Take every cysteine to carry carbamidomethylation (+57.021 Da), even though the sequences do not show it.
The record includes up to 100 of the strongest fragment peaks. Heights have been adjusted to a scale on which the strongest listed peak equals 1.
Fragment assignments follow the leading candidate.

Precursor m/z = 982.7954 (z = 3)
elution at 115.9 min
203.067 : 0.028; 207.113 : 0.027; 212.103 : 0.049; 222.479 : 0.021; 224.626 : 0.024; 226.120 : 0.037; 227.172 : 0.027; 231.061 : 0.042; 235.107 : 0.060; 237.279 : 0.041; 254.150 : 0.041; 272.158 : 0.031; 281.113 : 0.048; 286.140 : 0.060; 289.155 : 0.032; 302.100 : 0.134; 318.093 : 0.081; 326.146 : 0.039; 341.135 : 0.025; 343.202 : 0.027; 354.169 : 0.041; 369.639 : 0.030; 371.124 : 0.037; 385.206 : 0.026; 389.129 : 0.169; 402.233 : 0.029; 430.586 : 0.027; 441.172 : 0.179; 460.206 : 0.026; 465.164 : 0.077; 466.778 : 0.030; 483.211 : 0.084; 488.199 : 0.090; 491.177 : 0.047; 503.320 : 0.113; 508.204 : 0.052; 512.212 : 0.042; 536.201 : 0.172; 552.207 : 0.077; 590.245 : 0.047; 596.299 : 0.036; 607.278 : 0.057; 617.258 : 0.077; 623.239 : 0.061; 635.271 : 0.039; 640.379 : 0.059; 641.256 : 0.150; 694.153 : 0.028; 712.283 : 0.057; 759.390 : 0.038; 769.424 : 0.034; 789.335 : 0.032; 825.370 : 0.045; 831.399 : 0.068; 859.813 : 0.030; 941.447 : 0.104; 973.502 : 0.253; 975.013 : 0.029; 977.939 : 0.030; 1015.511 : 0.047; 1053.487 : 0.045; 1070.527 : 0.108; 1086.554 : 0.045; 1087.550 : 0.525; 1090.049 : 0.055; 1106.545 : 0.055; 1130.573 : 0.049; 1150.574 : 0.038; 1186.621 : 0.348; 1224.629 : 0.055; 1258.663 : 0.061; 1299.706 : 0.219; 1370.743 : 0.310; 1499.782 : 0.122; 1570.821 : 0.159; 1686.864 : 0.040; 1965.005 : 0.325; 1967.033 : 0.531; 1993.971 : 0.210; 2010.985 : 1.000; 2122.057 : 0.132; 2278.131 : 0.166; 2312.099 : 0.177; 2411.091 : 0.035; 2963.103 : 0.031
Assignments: 203.067 internal SD, 207.113 a(2), 212.103 internal PN, 231.061 internal DD, 235.107 b(2), 254.150 internal AVT-H2O, 272.158 internal AVT, 286.140 internal DAV, 302.100 internal DDA, 318.093 internal SDD, 326.146 internal PNN, 385.206 internal AEAL, 389.129 internal SDDA, 441.172 internal PNND, 465.164 b(4), 503.320 y(5), 508.204 a(5), 512.212 internal PNNDA, 536.201 b(5), 617.258 b(6)-H2O, 635.271 b(6), 640.379 y(6), 641.256 internal PNNDAE, 769.424 y(7), 789.335 b(8)-H2O, 973.502 y(9), 1070.527 y(20)++, 1087.550 y(10), 1186.621 y(11), 1299.706 y(12), 1370.743 y(13), 1499.782 y(14), 1570.821 y(15), 1993.971 y(19)-NH3, 2010.985 y(19), 2122.057 y(20)-H2O, 2312.099 y(22)
Possible peptides:
- FSDDAVTAEPNNDAEALVNGFEHSGLVK | high, 99%
Precursor error: -1.2 ppm | Bonds covered: 16 of 27 | Organism: Rattus norvegicus

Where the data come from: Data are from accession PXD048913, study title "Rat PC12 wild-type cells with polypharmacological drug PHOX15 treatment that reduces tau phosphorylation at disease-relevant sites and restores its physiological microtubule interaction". Material from Rattus norvegicus was analysed. Proteolysis: trypsin. The mass spectrometer was Q Exactive.